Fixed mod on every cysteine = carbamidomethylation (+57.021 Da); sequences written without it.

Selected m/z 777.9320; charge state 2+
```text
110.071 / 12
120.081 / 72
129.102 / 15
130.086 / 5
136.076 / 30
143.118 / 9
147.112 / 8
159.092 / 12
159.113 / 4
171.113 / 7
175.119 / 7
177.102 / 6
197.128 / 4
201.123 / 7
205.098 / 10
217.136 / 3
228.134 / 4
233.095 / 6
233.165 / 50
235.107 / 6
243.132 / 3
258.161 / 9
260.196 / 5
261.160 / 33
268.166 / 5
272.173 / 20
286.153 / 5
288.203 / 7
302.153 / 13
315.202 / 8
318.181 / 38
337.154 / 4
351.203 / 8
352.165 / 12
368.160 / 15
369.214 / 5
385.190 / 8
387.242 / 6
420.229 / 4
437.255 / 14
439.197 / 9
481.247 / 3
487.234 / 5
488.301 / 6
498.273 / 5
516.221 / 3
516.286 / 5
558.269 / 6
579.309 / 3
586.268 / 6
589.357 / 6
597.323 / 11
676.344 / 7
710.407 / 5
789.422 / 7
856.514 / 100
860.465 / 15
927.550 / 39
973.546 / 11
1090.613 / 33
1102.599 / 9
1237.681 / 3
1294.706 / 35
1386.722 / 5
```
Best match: IFGFYAPGLTVELK
Confidence in the match: 0.99
Elemental formula: C77H115N15O19 | Monoisotopic mass: 1553.8494 Da | Explained intensity: 69% | Cleavages seen: 8 of 13 | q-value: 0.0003 | Organism: Nematostella vectensis | Observed mass: 1553.849 Da
Ion assignments: y1 +K (147.112), y2 +L (260.196), y5 +TVE (589.357), y8 +PGL (856.514), y9 +A (927.550), y10 +Y (1090.613), y11 +F (1237.681), y12 +G (1294.706), b2 +IF (261.160), b3 +G (318.181), y1-H2O (129.102), y1-NH3 (130.086), a2 (233.165), GL-CO internal (143.118), GL internal (171.113), FG-CO internal (177.102), TV internal (201.123), FG internal (205.098), YA internal (235.107), EL internal (243.132), PGL internal (268.166), FGF internal (352.165), GFY internal (368.160), PGLT internal (369.214), GFYA internal (439.197), PGLTVE internal (597.323), immonium F (120.081), immonium Y (136.076)

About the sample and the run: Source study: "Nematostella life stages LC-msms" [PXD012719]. The sample under study is from Nematostella vectensis. The peptides come from proteins digested with trypsin. What were the spectra measured on? Q Exactive. The peak lists were processed by MaxQuant, which moves fragments of known charge to their 1+ m/z.